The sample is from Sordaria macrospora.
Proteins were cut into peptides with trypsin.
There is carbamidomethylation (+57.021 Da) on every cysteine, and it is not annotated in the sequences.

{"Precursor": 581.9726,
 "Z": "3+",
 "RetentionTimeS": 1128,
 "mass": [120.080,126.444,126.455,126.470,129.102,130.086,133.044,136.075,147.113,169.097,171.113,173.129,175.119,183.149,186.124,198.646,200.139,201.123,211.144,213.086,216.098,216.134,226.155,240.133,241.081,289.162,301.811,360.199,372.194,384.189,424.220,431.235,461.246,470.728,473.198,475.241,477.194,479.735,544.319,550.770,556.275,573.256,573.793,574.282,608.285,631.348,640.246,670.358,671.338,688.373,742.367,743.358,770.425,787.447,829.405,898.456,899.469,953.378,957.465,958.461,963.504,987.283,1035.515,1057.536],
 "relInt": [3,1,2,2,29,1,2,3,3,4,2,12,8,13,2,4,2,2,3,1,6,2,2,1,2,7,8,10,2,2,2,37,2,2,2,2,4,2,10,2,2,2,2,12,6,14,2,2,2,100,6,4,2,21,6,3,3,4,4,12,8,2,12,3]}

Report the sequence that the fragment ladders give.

The precursor is at m/z 581.9726, its charge is 3+, and its neutral mass is 1742.896 Da.

In the y series, reading runs from the C-terminus and begins at water plus a proton (19.018):
y1 175.119: +156.101 = R
y ion 289.162: +114.043 = tentatively N, or G + G
y ion 360.199: +71.037 = A
y ion 431.235: +71.036 = A
y ion 544.319: +113.084 = L/I
y ion 631.348: +87.029 = S
y ion 688.373: +57.025 = G
y ion 787.447: +99.074 = V
Subtract the last y ion from the whole peptide (MH+): 956.46 = a gap of unknown composition

b-ion ladder, read starting at the N-terminus, from a single proton (1.007):
b2 216.134: +215.127 = perhaps K + S (order unknown)
b ion 574.282: +358.148 = a gap of unknown composition
b ion 671.338: +97.056 = P
b ion 742.367: +71.029 = A
b ion 829.405: +87.038 = S
b ion 957.465: +128.060 = Q

Sequence with mass gaps: [215.127][358.148]PASQVGSLAA[114.043]R. Mass does not tell L from I, so L stands for either.

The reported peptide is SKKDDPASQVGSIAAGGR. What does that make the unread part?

Gap 215.127 -> SK (215.127)
Gap 358.148 -> KDD (358.149)
Gap 114.043 -> GG (114.043)
Total: 1742.891 Da calculated, 1742.896 Da from the precursor.

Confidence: very high, 99%
Fragment matches: 169.097 -> internal-PA | 173.129 -> internal-SI-CO | 175.119 -> y1 | 201.123 -> internal-SI | 213.086 -> internal-DP | 216.098 -> internal-SQ | 216.134 -> b2 | 289.162 -> y3 | 360.199 -> y4 | 384.189 -> internal-PASQ | 431.235 -> y5 | 544.319 -> y6 | 556.275 -> b5-H2O | 574.282 -> b5 | 631.348 -> y7 | 670.358 -> y8-H2O | 671.338 -> b6 | 688.373 -> y8 | 742.367 -> b7 | 787.447 -> y9 | 829.405 -> b8 | 957.465 -> b9